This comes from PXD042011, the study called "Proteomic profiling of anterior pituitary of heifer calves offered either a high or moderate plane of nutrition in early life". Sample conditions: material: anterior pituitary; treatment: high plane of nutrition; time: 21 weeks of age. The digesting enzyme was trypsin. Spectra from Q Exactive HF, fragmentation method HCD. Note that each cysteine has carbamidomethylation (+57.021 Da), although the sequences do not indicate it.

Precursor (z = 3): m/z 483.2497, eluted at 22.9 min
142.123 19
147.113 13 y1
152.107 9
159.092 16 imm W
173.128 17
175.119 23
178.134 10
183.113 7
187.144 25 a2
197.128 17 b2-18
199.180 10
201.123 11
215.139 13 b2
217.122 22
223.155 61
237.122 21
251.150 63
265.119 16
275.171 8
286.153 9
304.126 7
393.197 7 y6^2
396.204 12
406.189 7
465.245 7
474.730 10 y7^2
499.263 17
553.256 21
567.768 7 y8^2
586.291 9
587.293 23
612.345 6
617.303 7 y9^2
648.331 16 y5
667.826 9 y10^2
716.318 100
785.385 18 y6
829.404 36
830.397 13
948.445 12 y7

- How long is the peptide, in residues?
  Its length is 11 residues.

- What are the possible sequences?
  1. LTVWYHSEERK - 0.99

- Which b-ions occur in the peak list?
  b2.

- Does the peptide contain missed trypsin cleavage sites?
  1 skipped, after R10.